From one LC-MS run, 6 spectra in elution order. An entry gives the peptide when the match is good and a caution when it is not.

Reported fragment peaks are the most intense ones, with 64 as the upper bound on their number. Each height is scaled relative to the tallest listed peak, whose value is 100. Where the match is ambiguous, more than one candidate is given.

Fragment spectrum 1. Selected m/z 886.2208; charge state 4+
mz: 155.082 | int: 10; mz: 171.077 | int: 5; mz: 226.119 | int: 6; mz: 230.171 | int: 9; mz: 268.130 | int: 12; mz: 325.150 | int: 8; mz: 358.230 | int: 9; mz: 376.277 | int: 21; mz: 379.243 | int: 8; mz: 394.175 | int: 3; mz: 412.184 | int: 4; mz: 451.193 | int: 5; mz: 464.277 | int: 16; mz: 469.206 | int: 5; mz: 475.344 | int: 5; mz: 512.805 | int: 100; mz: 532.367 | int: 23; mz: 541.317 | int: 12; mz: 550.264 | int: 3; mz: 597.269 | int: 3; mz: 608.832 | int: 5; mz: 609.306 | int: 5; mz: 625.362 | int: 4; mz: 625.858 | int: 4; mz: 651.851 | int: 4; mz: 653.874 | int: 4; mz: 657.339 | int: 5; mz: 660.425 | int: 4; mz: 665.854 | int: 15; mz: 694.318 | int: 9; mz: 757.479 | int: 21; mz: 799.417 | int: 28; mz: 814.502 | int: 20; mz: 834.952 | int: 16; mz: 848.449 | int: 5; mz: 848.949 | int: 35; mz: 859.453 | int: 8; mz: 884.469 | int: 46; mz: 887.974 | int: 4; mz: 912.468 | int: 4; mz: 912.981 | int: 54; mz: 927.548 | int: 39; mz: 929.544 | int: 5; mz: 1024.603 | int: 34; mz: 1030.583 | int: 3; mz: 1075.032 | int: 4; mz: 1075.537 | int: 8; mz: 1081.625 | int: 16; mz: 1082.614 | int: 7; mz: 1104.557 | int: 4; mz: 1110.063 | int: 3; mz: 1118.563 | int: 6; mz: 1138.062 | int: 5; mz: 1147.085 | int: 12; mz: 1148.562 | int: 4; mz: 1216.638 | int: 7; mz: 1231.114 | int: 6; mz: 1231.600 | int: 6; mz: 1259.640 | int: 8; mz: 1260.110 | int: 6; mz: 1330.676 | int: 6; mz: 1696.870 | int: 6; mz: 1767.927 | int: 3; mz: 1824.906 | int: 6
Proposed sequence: [TMT6plex]-GAP[Oxidation]GEK[TMT6plex]GEGGP[Oxidation]P[Oxidation]GVAGPP[Oxidation]GGSGPAGPP[Oxidation]GPQGVK[TMT6plex]
ID confidence: 0.70
Close rivals: n/a
Labelled peaks:
mz,ion
376.277,y1+
475.344,y2+
532.367,y3+
660.425,y4+
757.479,y5+
379.243,y5++
814.502,y6+
927.548,y7+
464.277,y7++
1024.603,y8+
512.805,y8++
1081.625,y9+
541.317,y9++
625.362,y11++
653.874,y12++
859.453,y17++
887.974,y18++
358.230,b2+
657.339,b5+
799.417,b13++
848.949,b14++
1767.927,b15+
884.469,b15++
912.981,b16++
1118.563,b21++
1147.085,b22++
1231.114,b24++
1259.640,b25++
1110.063,b21-NH3++
1138.062,b22-H2O++
155.082,GP internal
171.077,P[Oxidation]G internal
226.119,PQ internal
268.130,GPP[Oxidation] internal
325.150,GPP[Oxidation]G internal
412.184,PP[Oxidation]GGS internal
469.206,PP[Oxidation]GGSG internal
550.264,PP[Oxidation]GPQG internal
230.171,whole tag
625.858,y11++ isotope

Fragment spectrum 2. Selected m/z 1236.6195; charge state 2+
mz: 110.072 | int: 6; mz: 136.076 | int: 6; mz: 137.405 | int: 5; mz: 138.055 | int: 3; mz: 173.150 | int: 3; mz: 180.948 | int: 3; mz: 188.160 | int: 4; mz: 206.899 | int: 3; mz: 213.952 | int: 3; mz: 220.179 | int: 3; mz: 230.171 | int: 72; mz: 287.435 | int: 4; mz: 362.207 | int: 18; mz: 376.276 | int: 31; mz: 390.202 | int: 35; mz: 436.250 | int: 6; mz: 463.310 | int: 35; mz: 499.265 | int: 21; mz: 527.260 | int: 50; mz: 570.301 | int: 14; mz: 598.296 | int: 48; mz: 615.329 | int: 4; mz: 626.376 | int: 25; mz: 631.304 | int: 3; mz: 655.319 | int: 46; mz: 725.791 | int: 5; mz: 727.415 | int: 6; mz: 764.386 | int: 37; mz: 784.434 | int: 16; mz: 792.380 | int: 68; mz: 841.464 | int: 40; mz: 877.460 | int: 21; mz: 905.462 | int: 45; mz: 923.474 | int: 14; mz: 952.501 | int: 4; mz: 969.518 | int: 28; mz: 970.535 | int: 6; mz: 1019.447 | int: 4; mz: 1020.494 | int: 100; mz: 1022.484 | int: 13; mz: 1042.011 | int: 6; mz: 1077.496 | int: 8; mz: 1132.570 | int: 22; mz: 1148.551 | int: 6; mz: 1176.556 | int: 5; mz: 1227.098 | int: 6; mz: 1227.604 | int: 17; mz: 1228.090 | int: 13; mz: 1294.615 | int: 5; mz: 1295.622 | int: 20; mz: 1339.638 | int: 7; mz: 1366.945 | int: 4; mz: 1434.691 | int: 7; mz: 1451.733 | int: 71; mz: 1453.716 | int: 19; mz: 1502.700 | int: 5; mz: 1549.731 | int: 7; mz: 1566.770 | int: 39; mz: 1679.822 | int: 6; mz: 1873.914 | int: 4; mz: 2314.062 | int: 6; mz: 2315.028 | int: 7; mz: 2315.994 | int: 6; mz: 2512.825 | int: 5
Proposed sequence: [TMT6plex]-C[Carbamidomethyl]HAGHLN[Deamidated]GVYYQGGTYSK[TMT6plex] picked at isotope +1
ID confidence: 0.90
Close rivals: n/a
Calculated monoisotopic mass: 2470.2105 Da
Cleavages seen: 17 of 17
Organism: Homo sapiens
Labelled peaks:
mz,ion
376.276,y1+
463.310,y2+
626.376,y3+
727.415,y4+
784.434,y5+
841.464,y6+
969.518,y7+
1132.570,y8+
1295.622,y9+
1451.733,y11+
1566.770,y12+
1679.822,y13+
1873.914,y15+
390.202,b1+
527.260,b2+
598.296,b3+
655.319,b4+
792.380,b5+
905.462,b6+
1020.494,b7+
1077.496,b8+
1176.556,b9+
1339.638,b10+
1502.700,b11+
952.501,y7-NH3+
1434.691,y11-NH3+
1549.731,y12-NH3+
362.207,a1+
499.265,a2+
570.301,a3+
764.386,a5+
877.460,a6+
1227.098,parent-H2O++
1227.604,parent-NH3++
110.072,Imm-H
136.076,Imm-Y
230.171,whole tag

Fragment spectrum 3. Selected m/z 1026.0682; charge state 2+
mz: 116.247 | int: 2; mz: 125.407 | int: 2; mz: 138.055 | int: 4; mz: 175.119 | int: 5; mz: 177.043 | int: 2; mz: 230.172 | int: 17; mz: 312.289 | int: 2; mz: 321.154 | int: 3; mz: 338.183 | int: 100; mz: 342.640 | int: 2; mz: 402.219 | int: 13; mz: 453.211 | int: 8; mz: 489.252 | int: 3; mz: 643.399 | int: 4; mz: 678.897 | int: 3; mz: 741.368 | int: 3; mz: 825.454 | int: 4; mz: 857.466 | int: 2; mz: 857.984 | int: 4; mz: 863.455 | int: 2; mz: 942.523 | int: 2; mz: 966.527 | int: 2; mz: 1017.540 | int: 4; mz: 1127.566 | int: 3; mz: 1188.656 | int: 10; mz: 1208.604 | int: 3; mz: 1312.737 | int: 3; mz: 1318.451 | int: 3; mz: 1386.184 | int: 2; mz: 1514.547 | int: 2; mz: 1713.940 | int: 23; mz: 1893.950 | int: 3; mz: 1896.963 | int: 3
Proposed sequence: [TMT6plex]-GDSPASSK[TMT6plex]PISIN[Deamidated]YR
ID confidence: 0.80
Close rivals: n/a
Labelled peaks:
mz,ion
175.119,y1+
338.183,y2+
453.211,y3+
863.455,y7+
825.454,y13++
402.219,b2+
489.252,b3+
1188.656,b8+
1713.940,b13+
857.466,b13++
321.154,y2-NH3+
1017.540,parent-NH3++
230.172,whole tag

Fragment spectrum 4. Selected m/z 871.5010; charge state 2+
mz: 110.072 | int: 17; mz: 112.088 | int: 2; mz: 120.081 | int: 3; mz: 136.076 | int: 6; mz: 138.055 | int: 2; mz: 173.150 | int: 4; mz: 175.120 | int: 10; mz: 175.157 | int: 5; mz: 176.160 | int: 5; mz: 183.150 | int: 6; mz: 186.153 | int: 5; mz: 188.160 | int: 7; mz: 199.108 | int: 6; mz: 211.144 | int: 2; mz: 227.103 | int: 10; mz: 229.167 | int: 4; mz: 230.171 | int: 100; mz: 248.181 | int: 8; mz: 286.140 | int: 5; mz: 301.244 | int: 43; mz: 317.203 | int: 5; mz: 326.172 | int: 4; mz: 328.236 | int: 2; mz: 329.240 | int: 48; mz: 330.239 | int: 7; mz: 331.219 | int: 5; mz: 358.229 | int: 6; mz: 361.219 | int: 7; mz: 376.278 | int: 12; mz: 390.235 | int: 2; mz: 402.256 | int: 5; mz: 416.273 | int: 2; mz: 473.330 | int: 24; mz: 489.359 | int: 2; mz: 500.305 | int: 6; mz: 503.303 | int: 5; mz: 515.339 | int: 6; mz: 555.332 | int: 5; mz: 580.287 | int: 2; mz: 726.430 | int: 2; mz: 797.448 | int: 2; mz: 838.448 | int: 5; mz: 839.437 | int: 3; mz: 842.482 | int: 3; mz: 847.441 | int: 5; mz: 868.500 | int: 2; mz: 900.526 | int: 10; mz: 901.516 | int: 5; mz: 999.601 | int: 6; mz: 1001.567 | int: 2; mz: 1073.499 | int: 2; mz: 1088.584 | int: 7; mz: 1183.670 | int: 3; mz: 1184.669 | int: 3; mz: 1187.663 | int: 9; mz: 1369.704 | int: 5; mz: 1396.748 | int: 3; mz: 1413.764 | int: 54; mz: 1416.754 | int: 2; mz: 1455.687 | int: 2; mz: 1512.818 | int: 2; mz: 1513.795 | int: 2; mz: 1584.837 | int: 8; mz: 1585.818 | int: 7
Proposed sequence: [TMT6plex]-VPQ[Deamidated]VSTPTLVEVSR
ID confidence: 0.95
Close rivals: n/a
Calculated monoisotopic mass: 1740.9825 Da
Cleavages seen: 7 of 13
Labelled peaks:
mz,ion
175.120,y1+
361.219,y3+
900.526,y8+
1001.567,y9+
1088.584,y10+
1187.663,y11+
1413.764,y13+
329.240,b1+
555.332,b3+
842.482,b6+
1396.748,y13-NH3+
301.244,a1+
286.140,STP internal
326.172,PQ[Deamidated]V internal
112.088,Imm-R-NH3
230.171,whole tag

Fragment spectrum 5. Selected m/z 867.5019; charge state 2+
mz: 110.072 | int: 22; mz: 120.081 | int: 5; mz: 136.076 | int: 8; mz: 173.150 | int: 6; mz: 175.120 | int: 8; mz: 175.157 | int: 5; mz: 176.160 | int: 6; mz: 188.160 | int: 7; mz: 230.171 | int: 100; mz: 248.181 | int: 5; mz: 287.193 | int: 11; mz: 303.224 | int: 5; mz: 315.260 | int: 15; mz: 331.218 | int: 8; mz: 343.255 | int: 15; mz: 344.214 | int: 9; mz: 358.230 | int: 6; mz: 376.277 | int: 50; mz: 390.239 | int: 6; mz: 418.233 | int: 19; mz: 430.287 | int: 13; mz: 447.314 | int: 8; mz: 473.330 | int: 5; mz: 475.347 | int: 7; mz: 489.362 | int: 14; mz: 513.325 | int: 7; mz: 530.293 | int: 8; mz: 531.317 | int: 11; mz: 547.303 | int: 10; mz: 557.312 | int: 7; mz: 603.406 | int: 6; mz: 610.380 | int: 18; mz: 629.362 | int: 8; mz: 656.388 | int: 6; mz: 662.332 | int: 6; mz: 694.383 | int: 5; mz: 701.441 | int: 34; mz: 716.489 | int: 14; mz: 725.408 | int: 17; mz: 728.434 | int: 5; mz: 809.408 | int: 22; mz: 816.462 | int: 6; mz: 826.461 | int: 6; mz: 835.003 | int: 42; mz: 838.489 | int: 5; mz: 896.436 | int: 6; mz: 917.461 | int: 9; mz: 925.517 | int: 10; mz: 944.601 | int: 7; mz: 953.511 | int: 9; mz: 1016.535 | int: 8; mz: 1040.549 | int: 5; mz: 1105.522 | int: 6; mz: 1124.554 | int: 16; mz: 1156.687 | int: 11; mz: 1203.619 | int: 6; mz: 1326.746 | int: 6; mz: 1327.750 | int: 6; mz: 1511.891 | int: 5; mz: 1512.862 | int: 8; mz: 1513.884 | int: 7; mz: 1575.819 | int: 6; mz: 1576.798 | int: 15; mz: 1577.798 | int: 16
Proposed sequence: no reliable match

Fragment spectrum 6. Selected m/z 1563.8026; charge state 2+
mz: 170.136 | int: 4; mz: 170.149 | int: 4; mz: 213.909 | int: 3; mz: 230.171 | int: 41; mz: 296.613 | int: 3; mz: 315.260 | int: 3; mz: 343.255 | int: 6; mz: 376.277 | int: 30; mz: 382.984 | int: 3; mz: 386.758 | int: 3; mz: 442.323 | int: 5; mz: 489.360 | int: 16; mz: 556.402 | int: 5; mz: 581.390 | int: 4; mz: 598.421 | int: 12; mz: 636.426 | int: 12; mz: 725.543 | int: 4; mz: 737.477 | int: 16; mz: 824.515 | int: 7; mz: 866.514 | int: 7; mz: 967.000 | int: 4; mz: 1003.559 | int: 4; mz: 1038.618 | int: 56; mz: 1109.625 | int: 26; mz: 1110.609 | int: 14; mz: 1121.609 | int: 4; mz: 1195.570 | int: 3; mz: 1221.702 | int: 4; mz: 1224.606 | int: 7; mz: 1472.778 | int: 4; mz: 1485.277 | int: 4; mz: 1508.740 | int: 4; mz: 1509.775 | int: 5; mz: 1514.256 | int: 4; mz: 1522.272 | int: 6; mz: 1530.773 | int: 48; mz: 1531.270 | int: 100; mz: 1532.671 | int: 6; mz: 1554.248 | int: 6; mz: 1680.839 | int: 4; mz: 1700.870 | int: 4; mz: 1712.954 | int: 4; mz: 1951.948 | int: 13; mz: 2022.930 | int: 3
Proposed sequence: [TMT6plex]-LVRPEVDVM[Oxidation]C[Carbamidomethyl]TAFHDNEETFLK[TMT6plex] picked at isotope +2
ID confidence: 0.99
Close rivals: n/a
Calculated monoisotopic mass: 3123.5775 Da
Cleavages seen: 13 of 21
Organism: Homo sapiens
Labelled peaks:
mz,ion
376.277,y1+
489.360,y2+
636.426,y3+
737.477,y4+
866.514,y5+
1109.625,y7+
1508.740,y10+
1680.839,y12+
343.255,b1+
442.323,b2+
598.421,b3+
824.515,b5+
1038.618,b7+
581.390,b3-NH3+
315.260,a1+
230.171,whole tag

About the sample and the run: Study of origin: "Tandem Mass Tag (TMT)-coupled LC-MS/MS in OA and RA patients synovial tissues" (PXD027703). The sample derives from Homo sapiens. enzyme=trypsin. Instrument: Q Exactive, HCD.